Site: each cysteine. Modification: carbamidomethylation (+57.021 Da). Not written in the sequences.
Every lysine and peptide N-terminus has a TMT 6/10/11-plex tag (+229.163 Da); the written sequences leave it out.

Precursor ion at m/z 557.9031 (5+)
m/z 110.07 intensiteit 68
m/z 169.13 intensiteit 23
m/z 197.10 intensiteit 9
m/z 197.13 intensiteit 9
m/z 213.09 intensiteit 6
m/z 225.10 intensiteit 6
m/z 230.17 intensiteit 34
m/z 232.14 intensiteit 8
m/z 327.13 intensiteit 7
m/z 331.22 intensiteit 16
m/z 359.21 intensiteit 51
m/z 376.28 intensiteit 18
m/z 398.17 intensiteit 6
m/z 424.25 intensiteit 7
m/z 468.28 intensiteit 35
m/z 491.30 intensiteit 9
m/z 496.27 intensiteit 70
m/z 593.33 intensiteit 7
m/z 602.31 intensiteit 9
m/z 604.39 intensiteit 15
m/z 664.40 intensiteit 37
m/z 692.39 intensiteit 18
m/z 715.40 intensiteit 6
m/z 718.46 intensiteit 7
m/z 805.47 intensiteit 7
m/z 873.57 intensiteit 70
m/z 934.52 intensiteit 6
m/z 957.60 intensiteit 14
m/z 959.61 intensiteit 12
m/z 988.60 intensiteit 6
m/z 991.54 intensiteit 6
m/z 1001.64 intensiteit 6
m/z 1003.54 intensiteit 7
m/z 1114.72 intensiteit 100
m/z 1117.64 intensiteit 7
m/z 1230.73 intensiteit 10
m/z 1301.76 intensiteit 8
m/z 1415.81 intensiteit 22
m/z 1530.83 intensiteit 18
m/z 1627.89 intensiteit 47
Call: EHPVIESHPDNALEDLRLDK (99%)
Molecular formula: C116[13C]8H199N31[15N]2O39
Mass error: -0.7 ppm
Explained intensity: 79%
Cleavages seen: 17 of 19
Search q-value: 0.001
From protein: NEDD8-activating enzyme E1 regulatory subunit (NAE1, Q13564)
Organism: Homo sapiens
Measured neutral mass: 2784.479 Da
Order not shown by the fragments: S7-H8, L16-R17
Assigned peaks: 376.28 = y1, 491.30 = y2, 604.39 = y3, 873.57 = y5, 988.60 = y6, 1117.64 = y7, 1230.73 = y8, 1301.76 = y9, 1415.81 = y10, 1530.83 = y11, 1627.89 = y12, 359.21 = b1, 496.27 = b2, 593.33 = b3, 692.39 = b4, 805.47 = b5, 934.52 = b6, 1003.54 = b7-18, 331.22 = a1, 468.28 = a2, 664.40 = a4, 169.13 = int(PV-28), 197.10 = int(SH-28), 197.13 = int(PV), 213.09 = int(PD), 225.10 = int(SH), 327.13 = int(PDN), 398.17 = int(PDNA), 110.07 = imm(H), 230.17 = cleaved tag

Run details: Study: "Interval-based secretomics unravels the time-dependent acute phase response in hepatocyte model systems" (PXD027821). The sample derives from Homo sapiens. Protease used: trypsin. Instrument of acquisition: Q Exactive.